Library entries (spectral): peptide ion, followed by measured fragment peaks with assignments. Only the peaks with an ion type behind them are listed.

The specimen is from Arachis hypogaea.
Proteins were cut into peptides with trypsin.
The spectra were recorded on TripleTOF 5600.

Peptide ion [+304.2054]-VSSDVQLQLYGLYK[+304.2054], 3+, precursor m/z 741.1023
[404.278]=100 = b1
[451.313]=88 = y1
[491.316]=25 = b2
[614.379]=45 = y2
[693.375]=80 = b4
[792.443]=22 = b5
[920.504]=48 = b6
[947.566]=19 = y5
[1033.566]=21 = b7
Posterior probability: 99%

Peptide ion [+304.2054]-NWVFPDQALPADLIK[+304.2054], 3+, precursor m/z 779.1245
[341.146]=66 = int PDQ
[360.158]=4 = int FPD
[397.211]=33 = int LPAD
[412.184]=25 = int PDQA
[419.255]=37 = b1
[451.318]=100 = y1
[488.220]=12 = int FPDQ
[510.298]=6 = int PADLI
[525.267]=4 = int PDQAL
[564.406]=49 = y2
[577.345]=20 = a2
[605.341]=56 = b2
[676.416]=9 = a3
[677.489]=24 = y3
[704.402]=6 = b3
[792.523]=21 = y4
[823.487]=10 = a4
[851.475]=3 = b4
[863.538]=3 = y5
[942.597]=4 = y6-H2O
[960.607]=34 = y6
[1063.572]=23 = b6
[1073.697]=7 = y7
[1191.617]=7 = b7
[1244.648]=4 = b8-H2O
[1262.660]=57 = b8
Posterior probability: 99%

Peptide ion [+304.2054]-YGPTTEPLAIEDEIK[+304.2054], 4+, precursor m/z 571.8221
[451.319]=100 = y1
[468.278]=37 = b1
[524.310]=10 = int PLAIE
[525.307]=33 = b2
[564.403]=34 = y2
[705.378]=12 = b4-H2O
[723.408]=15 = b4
[806.435]=15 = b5-H2O
[808.486]=15 = y4
[935.475]=11 = b6-H2O
[937.515]=10 = y5
[953.506]=32 = b6
[1032.533]=12 = b7-H2O
[1234.672]=9 = b9
Posterior probability: 99%